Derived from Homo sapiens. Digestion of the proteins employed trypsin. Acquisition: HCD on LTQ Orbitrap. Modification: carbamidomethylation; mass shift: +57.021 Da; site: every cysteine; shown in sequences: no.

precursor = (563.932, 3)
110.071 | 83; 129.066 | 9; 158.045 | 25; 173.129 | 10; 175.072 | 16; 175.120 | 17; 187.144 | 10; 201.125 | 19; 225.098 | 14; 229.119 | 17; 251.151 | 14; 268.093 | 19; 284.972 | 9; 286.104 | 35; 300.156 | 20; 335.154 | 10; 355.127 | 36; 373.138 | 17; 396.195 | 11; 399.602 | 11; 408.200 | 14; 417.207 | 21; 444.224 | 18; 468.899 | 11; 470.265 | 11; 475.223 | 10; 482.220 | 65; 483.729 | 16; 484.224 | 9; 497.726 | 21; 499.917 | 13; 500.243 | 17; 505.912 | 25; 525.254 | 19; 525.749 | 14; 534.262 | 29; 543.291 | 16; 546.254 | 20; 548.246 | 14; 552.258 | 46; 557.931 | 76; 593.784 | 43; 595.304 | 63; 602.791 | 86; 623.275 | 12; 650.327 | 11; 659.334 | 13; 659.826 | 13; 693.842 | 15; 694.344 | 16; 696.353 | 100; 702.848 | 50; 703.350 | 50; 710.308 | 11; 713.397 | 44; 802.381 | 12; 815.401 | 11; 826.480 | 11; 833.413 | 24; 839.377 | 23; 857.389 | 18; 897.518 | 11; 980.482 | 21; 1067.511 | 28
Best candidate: (+27.99)-EQSLHSFHTLFCR, 0.90
PTMs: formylation on the N-terminus
Monoisotopic mass: 1688.7729 Da
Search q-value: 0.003
Precursor neutral mass: 1688.774 Da
Peak labels: {"696.353": "y5", "602.791": "y9²⁺", "110.071": "H immonium", "557.931": "p-H2O³⁺", "482.220": "y3", "595.304": "y4", "703.350": "y11²⁺ isotope", "702.848": "y11²⁺", "593.784": "y9-H2O²⁺", "355.127": "b3-H2O", "286.104": "b2", "534.262": "y8²⁺", "1067.511": "y8", "158.045": "b1", "833.413": "y6", "839.377": "b7-H2O", "980.482": "y7", "417.207": "y6²⁺", "497.726": "b8²⁺", "525.254": "y8-H2O²⁺", "268.093": "b2-H2O", "201.125": "internal SL", "857.389": "b7", "175.120": "y1", "373.138": "b3", "694.344": "y11-NH3²⁺", "693.842": "y11-H2O²⁺", "225.098": "internal HS", "548.246": "b9²⁺", "408.200": "y6-H2O²⁺", "525.749": "y8-NH3²⁺", "251.151": "internal LH", "659.334": "y10²⁺", "623.275": "b5", "710.308": "b6", "650.327": "y10-H2O²⁺", "468.899": "y11³⁺", "815.401": "y6-H2O", "335.154": "y2", "173.129": "internal SL-CO"}